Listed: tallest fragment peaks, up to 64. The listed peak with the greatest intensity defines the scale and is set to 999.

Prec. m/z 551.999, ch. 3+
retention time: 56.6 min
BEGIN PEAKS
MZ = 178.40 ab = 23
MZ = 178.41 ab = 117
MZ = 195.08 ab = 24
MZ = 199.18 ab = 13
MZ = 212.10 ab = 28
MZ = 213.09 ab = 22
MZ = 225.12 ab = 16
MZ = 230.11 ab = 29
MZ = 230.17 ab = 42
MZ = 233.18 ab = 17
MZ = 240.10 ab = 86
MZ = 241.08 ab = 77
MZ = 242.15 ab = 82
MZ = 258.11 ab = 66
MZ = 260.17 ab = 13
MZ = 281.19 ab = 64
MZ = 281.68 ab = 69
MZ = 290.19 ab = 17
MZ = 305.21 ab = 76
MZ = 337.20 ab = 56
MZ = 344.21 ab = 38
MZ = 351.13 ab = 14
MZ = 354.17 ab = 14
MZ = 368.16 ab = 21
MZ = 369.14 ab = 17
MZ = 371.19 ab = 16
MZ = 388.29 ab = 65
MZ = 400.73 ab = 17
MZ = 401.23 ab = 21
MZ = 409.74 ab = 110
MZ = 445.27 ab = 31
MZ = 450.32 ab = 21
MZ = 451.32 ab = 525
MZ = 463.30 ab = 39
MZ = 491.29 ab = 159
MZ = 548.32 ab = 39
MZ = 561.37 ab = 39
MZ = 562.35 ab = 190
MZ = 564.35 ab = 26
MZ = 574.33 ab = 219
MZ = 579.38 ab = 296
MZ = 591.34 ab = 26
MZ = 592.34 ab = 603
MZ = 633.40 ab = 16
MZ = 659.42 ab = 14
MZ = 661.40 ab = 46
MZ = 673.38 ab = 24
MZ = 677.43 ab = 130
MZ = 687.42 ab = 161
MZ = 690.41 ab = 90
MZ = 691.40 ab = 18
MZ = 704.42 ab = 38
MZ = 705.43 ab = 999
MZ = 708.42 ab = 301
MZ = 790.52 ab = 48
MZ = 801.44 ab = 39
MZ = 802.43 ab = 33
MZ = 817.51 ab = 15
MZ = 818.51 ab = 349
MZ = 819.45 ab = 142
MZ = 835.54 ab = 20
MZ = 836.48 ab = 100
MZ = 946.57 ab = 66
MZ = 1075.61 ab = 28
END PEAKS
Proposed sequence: [TMTpro]-WTLLQEQK[TMTpro], firm
Formula: C64[13C]14H126N14[15N]4O20; Explained intensity: 82%; Backbone bonds with an ion: 7 of 7; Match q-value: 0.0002; Protein's organism: Homo sapiens; Neutral mass: 1652.975 Da
Peak annotations:
m/z 230.11: internal-QE-28
m/z 240.10: internal-QE-18
m/z 242.15: internal-LQ
m/z 258.11: internal-QE
m/z 281.68: y2-17(2+)
m/z 290.19: y2(2+)
m/z 305.21: tag ion
m/z 371.19: internal-LQE
m/z 409.74: y4-18(2+)
m/z 451.32: y1
m/z 463.30: a1
m/z 491.29: b1
m/z 561.37: y2-18
m/z 562.35: y2-17
m/z 564.35: a2
m/z 574.33: b2-18
m/z 579.38: y2
m/z 592.34: b2
m/z 677.43: a3
m/z 687.42: b3-18
m/z 690.41: y3-18
m/z 691.40: y3-17
m/z 705.43: b3
m/z 708.42: y3
m/z 790.52: a4
m/z 818.51: b4
m/z 819.45: y4-17
m/z 836.48: y4
m/z 946.57: b5
m/z 1075.61: b6

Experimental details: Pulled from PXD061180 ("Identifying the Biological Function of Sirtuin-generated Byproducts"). Sample: Homo sapiens. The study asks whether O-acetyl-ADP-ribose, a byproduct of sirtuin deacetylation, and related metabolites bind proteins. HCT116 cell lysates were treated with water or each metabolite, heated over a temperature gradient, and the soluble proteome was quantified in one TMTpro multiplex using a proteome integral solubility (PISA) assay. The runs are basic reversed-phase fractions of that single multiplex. The sample: strain: HCT116; material: cell lysate; extract: soluble fraction after 48-58 °C heat gradient; multiplexed treatments: water control, O-acetyl-ADP-ribose, ADP-ribose, nicotinamide, NAD, AMP (1 mM each). The protease used was trypsin. Note that the data were acquired on Orbitrap Fusion Lumos with HCD fragmentation.